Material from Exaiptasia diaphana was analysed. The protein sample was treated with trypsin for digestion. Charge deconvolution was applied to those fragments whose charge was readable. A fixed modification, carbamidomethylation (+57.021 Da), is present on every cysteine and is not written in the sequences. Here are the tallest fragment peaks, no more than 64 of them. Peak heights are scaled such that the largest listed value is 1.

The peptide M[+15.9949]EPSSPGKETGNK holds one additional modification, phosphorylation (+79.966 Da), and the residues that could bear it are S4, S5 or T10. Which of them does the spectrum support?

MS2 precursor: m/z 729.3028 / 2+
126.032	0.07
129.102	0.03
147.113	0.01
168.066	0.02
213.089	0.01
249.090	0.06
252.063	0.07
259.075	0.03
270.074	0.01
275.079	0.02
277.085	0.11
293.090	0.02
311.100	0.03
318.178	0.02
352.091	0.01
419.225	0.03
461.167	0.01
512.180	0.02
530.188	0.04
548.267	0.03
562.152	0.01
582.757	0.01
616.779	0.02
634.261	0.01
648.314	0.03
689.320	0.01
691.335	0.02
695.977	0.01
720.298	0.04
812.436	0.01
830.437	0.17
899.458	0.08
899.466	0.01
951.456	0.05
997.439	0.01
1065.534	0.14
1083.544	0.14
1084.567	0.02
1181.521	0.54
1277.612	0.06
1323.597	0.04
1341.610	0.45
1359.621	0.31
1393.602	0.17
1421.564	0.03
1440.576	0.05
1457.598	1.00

Judged by b4+ at 461.167 and y9+ at 997.439, the fit is to S5 and not to S4. What is seen for y4+ at 419.225, y5+ at 548.267 and y8+ at 830.437 fits S5 and does not fit T10. The position is S5, as in M[+15.9949]EPSS[+79.9663]PGKETGNK.

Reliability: 0.99
Fragment assignments: 147.113 is y1+; 318.178 is y3+; 419.225 is y4+; 548.267 is y5+; 830.437 is y8+; 997.439 is y9+; 1181.521 is y11+; 277.085 is b2+; 461.167 is b4+; 129.102 is y1-H2O+; 899.458 is y9-H3PO4+; 1083.544 is y11-H3PO4+; 213.089 is b2-CH4SO+; 259.075 is b2-H2O+; 530.188 is b5-H3PO4+; 249.090 is a2+; 720.298 is precursor-H2O++; 1457.598 is precursor+; 352.091 is internal PSS[+79.9663]; 634.261 is internal PSS[+79.9663]PGK